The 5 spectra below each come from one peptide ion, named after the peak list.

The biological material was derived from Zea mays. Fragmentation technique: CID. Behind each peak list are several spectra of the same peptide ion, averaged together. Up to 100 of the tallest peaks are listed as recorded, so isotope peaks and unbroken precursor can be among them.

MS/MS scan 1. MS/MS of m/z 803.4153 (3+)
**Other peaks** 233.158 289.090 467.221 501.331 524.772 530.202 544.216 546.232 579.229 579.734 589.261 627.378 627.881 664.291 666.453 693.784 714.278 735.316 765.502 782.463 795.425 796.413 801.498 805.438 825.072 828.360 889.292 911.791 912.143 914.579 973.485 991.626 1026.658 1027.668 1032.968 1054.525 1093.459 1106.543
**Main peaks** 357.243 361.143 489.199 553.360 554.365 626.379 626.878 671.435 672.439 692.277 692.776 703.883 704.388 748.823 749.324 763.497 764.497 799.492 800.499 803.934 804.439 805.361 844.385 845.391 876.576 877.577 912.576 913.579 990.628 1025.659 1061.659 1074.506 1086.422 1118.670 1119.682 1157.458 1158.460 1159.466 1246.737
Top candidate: VVGVHM(ox)C(cam)GDDAPEIIQGIAIAVK (90%)
Peak annotations: 501.331 -> y(5), 671.435 -> y(7), 799.492 -> y(8), 912.576 -> y(9), 1025.659 -> y(10), 626.379 -> y(12)²⁺, 1086.422 -> b(10), 1157.458 -> b(11), 579.229 -> b(11)²⁺, 692.277 -> b(13)²⁺, 748.823 -> b(14)²⁺, 805.361 -> b(15)²⁺, 782.463 -> y(8)-NH3, 1093.459 -> b(11)-CH4SO, 579.734 -> b(11)²⁺ 13C, 626.878 -> y(12)²⁺ 13C, 627.378 -> y(12)²⁺ 13C2, 627.881 -> y(12)²⁺ 13C3, 672.439 -> y(7) 13C, 692.776 -> b(13)²⁺ 13C, 749.324 -> b(14)²⁺ 13C, 800.499 -> y(8) 13C, 801.498 -> y(8) 13C2, 913.579 -> y(9) 13C, 914.579 -> y(9) 13C2, 1026.658 -> y(10) 13C, 1027.668 -> y(10) 13C2, 1158.460 -> b(11) 13C, 1159.466 -> b(11) 13C2

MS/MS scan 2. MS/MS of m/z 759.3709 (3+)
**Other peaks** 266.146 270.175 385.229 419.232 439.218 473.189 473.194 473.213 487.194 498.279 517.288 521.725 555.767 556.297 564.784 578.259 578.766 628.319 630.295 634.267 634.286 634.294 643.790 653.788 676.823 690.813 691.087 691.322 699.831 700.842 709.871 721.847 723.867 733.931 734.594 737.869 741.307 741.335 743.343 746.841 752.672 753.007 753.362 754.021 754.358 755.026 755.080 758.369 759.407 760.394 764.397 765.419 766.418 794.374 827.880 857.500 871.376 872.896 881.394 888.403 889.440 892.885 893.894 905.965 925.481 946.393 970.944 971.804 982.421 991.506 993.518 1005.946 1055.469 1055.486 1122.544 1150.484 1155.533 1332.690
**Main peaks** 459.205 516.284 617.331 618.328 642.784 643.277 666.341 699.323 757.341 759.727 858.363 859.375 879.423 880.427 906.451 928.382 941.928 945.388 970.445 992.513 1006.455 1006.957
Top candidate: YHAN(deam)GVTNSPIEIDFTPPFR (98%)
Peak annotations: 419.232 -> y(3), 516.284 -> y(4), 617.331 -> y(5), 764.397 -> y(6), 879.423 -> y(7), 992.513 -> y(8), 666.341 -> y(11)²⁺, 709.871 -> y(12)²⁺, 487.194 -> b(4), 643.277 -> b(6), 858.363 -> b(8), 945.388 -> b(9), 473.194 -> b(9)²⁺, 521.725 -> b(10)²⁺, 1155.533 -> b(11), 578.259 -> b(11)²⁺, 642.784 -> b(12)²⁺, 699.323 -> b(13)²⁺, 498.279 -> y(4)-H2O, 928.382 -> b(9)-NH3, 634.286 -> b(12)-NH3²⁺, 690.813 -> b(13)-NH3²⁺, 753.362 -> parent-H2O³⁺, 517.288 -> y(4) 13C, 578.766 -> b(11)²⁺ 13C, 618.328 -> y(5) 13C, 691.322 -> b(13)-NH3²⁺ 13C, 699.831 -> b(13)²⁺ 13C, 859.375 -> b(8) 13C, 880.427 -> y(7) 13C, 946.393 -> b(9) 13C, 993.518 -> y(8) 13C

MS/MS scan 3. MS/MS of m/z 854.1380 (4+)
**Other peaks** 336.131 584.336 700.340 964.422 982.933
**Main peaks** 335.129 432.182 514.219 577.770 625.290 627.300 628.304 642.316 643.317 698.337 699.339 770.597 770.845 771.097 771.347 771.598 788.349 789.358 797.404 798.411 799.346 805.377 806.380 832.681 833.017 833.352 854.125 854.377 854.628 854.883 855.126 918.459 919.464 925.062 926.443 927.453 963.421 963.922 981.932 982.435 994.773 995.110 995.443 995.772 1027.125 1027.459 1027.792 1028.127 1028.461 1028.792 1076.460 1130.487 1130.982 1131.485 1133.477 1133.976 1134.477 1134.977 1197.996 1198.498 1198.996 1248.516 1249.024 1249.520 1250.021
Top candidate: YGNPPIYITEN(deam)GMGDVDHGDLPMEVALDDHK (90%)
Peak annotations: 514.219 -> y(4), 627.300 -> y(5), 698.337 -> y(6), 797.404 -> y(7), 926.443 -> y(8), 577.770 -> y(10)²⁺, 981.932 -> y(18)²⁺, 1133.477 -> y(21)²⁺, 1197.996 -> y(22)²⁺, 1248.516 -> y(23)²⁺, 832.681 -> y(23)³⁺, 994.773 -> y(27)³⁺, 1027.125 -> y(28)³⁺, 770.597 -> y(28)⁴⁺, 335.129 -> b(3), 432.182 -> b(4), 642.316 -> b(6), 805.377 -> b(7), 918.459 -> b(8), 1130.487 -> b(21)²⁺, 625.290 -> b(6)-NH3, 788.349 -> b(7)-NH3, 854.125 -> parent⁴⁺, 584.336 -> int. PPIYI, 336.131 -> b(3) 13C, 628.304 -> y(5) 13C, 643.317 -> b(6) 13C, 699.339 -> y(6) 13C, 700.340 -> y(6) 13C2, 770.845 -> y(28)⁴⁺ 13C, 771.097 -> y(28)⁴⁺ 13C2, 771.347 -> y(28)⁴⁺ 13C3, 789.358 -> b(7)-NH3 13C, 798.411 -> y(7) 13C, 806.380 -> b(7) 13C, 833.017 -> y(23)³⁺ 13C, 833.352 -> y(23)³⁺ 13C2, 854.377 -> parent⁴⁺ 13C, 854.628 -> parent⁴⁺ 13C2, 854.883 -> parent⁴⁺ 13C3, 919.464 -> b(8) 13C, 927.453 -> y(8) 13C, 982.435 -> y(18)²⁺ 13C, 982.933 -> y(18)²⁺ 13C2, 995.110 -> y(27)³⁺ 13C, 995.443 -> y(27)³⁺ 13C2, 995.772 -> y(27)³⁺ 13C3, 1027.459 -> y(28)³⁺ 13C, 1027.792 -> y(28)³⁺ 13C2, 1028.127 -> y(28)³⁺ 13C3, 1130.982 -> b(21)²⁺ 13C, 1131.485 -> b(21)²⁺ 13C2, 1133.976 -> y(21)²⁺ 13C, 1134.477 -> y(21)²⁺ 13C2, 1134.977 -> y(21)²⁺ 13C3, 1198.498 -> y(22)²⁺ 13C, 1198.996 -> y(22)²⁺ 13C2, 1249.024 -> y(23)²⁺ 13C, 1249.520 -> y(23)²⁺ 13C2, 1250.021 -> y(23)²⁺ 13C3

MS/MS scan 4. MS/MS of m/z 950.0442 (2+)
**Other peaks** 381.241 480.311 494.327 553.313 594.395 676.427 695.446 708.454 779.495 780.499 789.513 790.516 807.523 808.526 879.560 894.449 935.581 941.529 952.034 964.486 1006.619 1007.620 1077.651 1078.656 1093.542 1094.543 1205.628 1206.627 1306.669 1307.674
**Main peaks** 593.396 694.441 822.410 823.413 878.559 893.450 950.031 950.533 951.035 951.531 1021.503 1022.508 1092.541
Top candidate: VPAVLLTLAGAAPGN(deam)GIAHR (90%)
Peak annotations: 553.313 -> y(5), 822.410 -> y(8), 893.450 -> y(9), 964.486 -> y(10), 1021.503 -> y(11), 1092.541 -> y(12), 1205.628 -> y(13), 1306.669 -> y(14), 480.311 -> b(5), 593.396 -> b(6), 694.441 -> b(7), 807.523 -> b(8), 878.559 -> b(9), 935.581 -> b(10), 1006.619 -> b(11), 1077.651 -> b(12), 676.427 -> b(7)-H2O, 789.513 -> b(8)-H2O, 950.031 -> parent²⁺, 381.241 -> int. PAVL, 494.327 -> int. PAVLL, 594.395 -> b(6) 13C, 695.446 -> b(7) 13C, 790.516 -> b(8)-H2O 13C, 808.526 -> b(8) 13C, 823.413 -> y(8) 13C, 879.560 -> b(9) 13C, 894.449 -> y(9) 13C, 950.533 -> parent²⁺ 13C, 951.035 -> parent²⁺ 13C2, 951.531 -> parent²⁺ 13C3, 1007.620 -> b(11) 13C, 1022.508 -> y(11) 13C, 1078.656 -> b(12) 13C, 1093.542 -> y(12) 13C, 1094.543 -> y(12) 13C2, 1206.627 -> y(13) 13C, 1307.674 -> y(14) 13C

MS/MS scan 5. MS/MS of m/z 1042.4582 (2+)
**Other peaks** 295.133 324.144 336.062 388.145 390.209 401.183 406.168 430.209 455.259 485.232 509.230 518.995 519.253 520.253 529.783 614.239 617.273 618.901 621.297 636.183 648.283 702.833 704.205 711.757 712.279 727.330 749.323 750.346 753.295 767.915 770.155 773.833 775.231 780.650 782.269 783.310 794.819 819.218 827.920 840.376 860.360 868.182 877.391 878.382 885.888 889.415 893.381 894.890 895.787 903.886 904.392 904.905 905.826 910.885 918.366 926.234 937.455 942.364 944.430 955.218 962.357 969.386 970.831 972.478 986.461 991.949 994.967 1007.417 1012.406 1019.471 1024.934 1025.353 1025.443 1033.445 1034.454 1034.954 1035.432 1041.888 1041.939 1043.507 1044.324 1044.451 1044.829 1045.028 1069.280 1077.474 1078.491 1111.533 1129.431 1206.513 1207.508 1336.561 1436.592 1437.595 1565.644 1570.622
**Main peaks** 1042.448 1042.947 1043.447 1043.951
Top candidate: YNQLETQ(deam)EEAQEETGWK (99%)
Peak annotations: 390.209 -> y(3), 877.391 -> y(7), 1077.474 -> y(9), 1206.513 -> y(10), 1436.592 -> y(12), 1565.644 -> y(13), 783.310 -> y(13)²⁺, 903.886 -> y(15)²⁺, 406.168 -> b(3), 519.253 -> b(4), 648.283 -> b(5), 749.323 -> b(6), 878.382 -> b(7), 1007.417 -> b(8), 894.890 -> y(15)-H2O²⁺, 388.145 -> b(3)-H2O, 860.360 -> b(7)-H2O, 1033.445 -> parent-H2O²⁺, 1042.448 -> parent²⁺, 485.232 -> int. NQLE, 904.392 -> y(15)²⁺ 13C, 904.905 -> y(15)²⁺ 13C2, 1042.947 -> parent²⁺ 13C, 1043.447 -> parent²⁺ 13C2, 1043.951 -> parent²⁺ 13C3, 1078.491 -> y(9) 13C, 1207.508 -> y(10) 13C, 1437.595 -> y(12) 13C